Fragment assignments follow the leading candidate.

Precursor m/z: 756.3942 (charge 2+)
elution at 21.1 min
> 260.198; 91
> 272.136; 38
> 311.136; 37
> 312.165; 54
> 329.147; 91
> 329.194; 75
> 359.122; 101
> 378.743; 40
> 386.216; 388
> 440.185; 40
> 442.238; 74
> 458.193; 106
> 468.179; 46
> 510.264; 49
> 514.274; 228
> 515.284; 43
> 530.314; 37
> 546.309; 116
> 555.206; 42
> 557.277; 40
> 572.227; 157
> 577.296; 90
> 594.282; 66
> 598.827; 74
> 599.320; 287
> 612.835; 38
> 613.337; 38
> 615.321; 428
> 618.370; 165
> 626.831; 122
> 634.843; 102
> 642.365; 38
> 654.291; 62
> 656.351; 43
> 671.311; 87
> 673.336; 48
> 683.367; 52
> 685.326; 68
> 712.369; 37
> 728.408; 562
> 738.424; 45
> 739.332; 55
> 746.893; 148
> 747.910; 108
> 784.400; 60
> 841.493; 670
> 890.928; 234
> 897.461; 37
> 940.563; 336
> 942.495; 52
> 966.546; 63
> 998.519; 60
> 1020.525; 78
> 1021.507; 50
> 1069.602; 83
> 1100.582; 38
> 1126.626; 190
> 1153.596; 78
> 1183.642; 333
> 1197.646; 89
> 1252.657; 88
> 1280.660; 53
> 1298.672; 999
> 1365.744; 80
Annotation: y2-NH3 272.136, b3-H2O 311.136, b3 329.147, internal DGGE 359.122, y3 386.216, y4 514.274, b6-NH3 555.206, b6 572.227, y5 615.321, b7 671.311, y6 728.408, y7 841.493, b9 897.461, y8 940.563, b10 998.519, y9 1069.602, y10 1126.626, y11 1183.642, y12-H2O 1280.660, y12 1298.672
ID: NVDGGEVLLTQPNR (0.99)
Modifications: none
Calculated monoisotopic mass: 1510.7740 Da
Mass error: -0.1 ppm
Cleavages seen: 10 of 13
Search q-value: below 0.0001
Source protein: 2',3'-cyclic-nucleotide 2'-phosphodiesterase (MXAN_6266, Q1CYX8)
Taxon: Myxococcus xanthus
Order not shown by the fragments: N1-V2, P12-R14

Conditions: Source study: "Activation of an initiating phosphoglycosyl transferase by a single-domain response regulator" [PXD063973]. The sample under study is from Myxococcus xanthus DK 1622. Sample details: strain: DK1622 background; material: cells. Enzymatic digestion was performed using trypsin. Run on Orbitrap Exploris 480, fragmented with HCD.